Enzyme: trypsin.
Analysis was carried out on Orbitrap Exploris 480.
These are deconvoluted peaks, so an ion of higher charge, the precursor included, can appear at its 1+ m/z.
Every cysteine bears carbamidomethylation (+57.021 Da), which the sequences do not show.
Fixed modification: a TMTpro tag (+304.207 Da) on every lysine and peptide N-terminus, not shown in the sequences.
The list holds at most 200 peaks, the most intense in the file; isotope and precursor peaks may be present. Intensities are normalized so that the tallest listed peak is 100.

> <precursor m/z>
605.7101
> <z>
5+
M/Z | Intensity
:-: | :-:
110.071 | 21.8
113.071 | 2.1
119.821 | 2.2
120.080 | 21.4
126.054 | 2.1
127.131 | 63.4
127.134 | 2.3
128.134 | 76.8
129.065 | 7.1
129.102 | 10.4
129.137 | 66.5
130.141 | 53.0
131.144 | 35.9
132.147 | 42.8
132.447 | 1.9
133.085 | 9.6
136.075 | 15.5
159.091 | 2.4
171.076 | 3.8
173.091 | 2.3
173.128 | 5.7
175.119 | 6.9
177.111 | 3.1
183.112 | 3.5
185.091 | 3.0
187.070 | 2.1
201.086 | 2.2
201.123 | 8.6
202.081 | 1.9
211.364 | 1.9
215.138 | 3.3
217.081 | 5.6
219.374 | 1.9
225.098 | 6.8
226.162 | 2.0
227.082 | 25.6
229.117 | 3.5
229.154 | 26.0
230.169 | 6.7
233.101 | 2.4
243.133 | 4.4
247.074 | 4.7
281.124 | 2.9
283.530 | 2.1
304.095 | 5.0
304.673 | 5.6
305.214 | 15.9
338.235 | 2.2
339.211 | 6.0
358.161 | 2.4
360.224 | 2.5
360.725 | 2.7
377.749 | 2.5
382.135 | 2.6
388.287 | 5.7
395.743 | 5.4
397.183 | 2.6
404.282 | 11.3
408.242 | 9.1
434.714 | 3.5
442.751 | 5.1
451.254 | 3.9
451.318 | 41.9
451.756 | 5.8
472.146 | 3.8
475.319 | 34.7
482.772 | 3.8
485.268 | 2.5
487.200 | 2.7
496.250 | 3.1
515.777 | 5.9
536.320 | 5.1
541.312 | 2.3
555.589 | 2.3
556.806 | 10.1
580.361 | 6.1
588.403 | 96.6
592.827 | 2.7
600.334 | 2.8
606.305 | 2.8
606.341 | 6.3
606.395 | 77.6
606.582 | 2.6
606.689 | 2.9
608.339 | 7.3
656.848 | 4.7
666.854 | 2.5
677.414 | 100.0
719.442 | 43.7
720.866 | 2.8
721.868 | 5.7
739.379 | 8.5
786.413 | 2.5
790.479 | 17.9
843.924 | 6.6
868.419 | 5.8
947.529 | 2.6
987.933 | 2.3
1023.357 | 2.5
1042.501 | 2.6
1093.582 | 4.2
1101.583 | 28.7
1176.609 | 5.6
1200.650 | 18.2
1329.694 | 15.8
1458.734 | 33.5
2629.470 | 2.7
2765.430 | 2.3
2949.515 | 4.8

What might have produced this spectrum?
VALMASSEGGMDIEEVAESHPEK 99%

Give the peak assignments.
110.07: immonium H
127.13: reporter
127.13: reporter
128.13: reporter
129.14: reporter
130.14: reporter
131.14: reporter
132.15: reporter
173.09: AE-CO internal
187.07: EG internal
201.09: AE internal
201.12: DI-CO internal
215.14: IE-CO internal
217.08: SE internal
225.10: SH internal
226.16: y1++
229.12: DI internal
243.13: IE internal
247.07: MD internal
304.10: GMD internal
305.21: tag ion
339.21: y3++
358.16: DIE internal
404.28: b1
451.25: y5++
451.32: y1
475.32: b2
487.20: DIEE internal
515.78: y6++
580.36: y2
588.40: b3
677.41: y3
719.44: b4
720.87: y10-H2O++
786.41: y11++
790.48: b5
843.92: y12++
1093.58: b8
1101.58: y7
1200.65: y8
1329.69: y9
1458.73: y10

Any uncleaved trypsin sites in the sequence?
Missed sites: 0.

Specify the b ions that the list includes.
b1, b2, b3, b4, b5 and b8.

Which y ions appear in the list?
y1, y2, y3, y5, y6, y7, y8, y9, y10, y11 and y12.

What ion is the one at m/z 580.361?
Peak m/z 580.361 -> y2: the last 2 residues (EK), charge 1+.